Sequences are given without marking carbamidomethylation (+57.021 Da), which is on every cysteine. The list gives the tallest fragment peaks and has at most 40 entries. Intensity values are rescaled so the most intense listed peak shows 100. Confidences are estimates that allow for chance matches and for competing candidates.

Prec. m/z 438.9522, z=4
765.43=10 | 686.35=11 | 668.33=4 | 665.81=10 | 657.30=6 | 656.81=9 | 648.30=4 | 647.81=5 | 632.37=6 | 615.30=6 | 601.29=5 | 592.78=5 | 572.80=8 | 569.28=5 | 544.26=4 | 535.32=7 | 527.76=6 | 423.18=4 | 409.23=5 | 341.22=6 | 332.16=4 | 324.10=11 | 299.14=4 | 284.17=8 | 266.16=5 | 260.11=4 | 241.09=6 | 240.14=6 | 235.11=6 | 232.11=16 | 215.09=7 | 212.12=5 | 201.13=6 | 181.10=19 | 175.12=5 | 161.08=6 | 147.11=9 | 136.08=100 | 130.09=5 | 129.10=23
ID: YCVEEEEKAAEMHK [90%]
Mods: only the fixed ones
Calculated monoisotopic mass: 1751.7495 Da
Mass error: +17.2 ppm
Explained intensity: 67%
Cleavages seen: 8 of 13
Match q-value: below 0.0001
Source protein: General transcription factor II-I (GTF2I, P78347)
Measured neutral mass: 1751.780 Da
Stretches of unproven order: Y1-C2, E5-K8, E11-M12
Assignments:
129.10,y(1)-H2O
130.09,y(1)-NH3
136.08,Imm-Y
147.11,y(1)
232.11,int CV-CO
260.11,int CV
266.16,y(2)-H2O
284.17,y(2)
299.14,y(5)-H2O++
324.10,b(2)
423.18,b(3)
527.76,y(9)-H2O++
544.26,y(4)
592.78,y(10)-NH3++
601.29,y(10)++
615.30,y(5)
656.81,y(11)-H2O++
657.30,y(11)-NH3++
665.81,y(11)++
668.33,y(6)-H2O
686.35,y(6)

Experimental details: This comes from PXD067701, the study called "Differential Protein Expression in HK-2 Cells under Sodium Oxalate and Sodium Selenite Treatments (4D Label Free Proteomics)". Source species: Homo sapiens. Conditions of this sample: strain: HK-2; material: cells. The digesting enzyme was trypsin. MS instrument: Q Exactive | fragmentation: HCD.